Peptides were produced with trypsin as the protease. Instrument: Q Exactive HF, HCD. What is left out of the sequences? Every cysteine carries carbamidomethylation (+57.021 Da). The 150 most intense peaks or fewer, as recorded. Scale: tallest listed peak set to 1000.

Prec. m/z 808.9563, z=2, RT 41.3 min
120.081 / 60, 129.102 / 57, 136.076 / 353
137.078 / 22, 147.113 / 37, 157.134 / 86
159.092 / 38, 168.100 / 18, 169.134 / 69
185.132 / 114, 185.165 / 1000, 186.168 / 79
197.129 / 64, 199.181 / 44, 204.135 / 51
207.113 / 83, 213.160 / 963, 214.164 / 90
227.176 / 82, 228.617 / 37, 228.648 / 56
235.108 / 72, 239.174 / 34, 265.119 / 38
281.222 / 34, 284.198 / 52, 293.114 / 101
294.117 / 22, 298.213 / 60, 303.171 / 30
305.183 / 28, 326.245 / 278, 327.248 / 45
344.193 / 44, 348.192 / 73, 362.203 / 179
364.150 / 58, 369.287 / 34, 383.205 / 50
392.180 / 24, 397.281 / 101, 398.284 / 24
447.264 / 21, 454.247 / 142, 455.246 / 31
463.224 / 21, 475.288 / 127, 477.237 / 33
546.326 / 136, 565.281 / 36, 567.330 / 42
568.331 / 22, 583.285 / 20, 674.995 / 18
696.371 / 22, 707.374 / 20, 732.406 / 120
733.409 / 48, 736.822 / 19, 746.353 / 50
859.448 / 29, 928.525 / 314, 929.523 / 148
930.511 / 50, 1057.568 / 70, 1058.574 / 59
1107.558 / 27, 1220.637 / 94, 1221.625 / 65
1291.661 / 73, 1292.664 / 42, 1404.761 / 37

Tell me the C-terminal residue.
Lysine (K).

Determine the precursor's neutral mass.
It comes to 1615.898 Da, via (m/z − 1.00728) × 2.

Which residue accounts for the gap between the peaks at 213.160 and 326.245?
Spacing 113.085 -> leucine or isoleucine (L/I), residue mass 113.084.

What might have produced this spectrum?
VILAYEPVWAIGTGK (firm, 99%)

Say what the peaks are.
y1-H2O (129.102), Imm-Y (136.076), Imm-Y isotope (137.078), y1 (147.113), Imm-W (159.092), internal PV-CO (169.134), a2 (185.165), a2 isotope (186.168), internal PV (197.129), internal IL-CO (199.181), y2 (204.135), internal AY-CO (207.113), b2 (213.160), b2 isotope (214.164), internal IL (227.176), internal AY (235.108), internal YE-CO (265.119), internal YE (293.114), internal YE isotope (294.117), internal ILA (298.213), y3 (305.183), b3 (326.245), b3 isotope (327.248), y4-H2O (344.193), internal LAY (348.192), y4 (362.203), internal AYE (364.150), a4 (369.287), internal PVW (383.205), b4 (397.281), b4 isotope (398.284), internal PVWA (454.247), internal PVWA isotope (455.246), y5 (475.288), internal LAYE (477.237), y6 (546.326), internal PVWAI (567.330), internal PVWAI isotope (568.331), y7 (732.406), y7 isotope (733.409), y9 (928.525), y9 isotope (929.523), y10 (1057.568), y10 isotope (1058.574), y11 (1220.637), y12 (1291.661), y12 isotope (1292.664), y13 (1404.761)

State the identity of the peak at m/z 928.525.
m/z 928.525 is y9: the last 9 residues (PVWAIGTGK), charge 1+.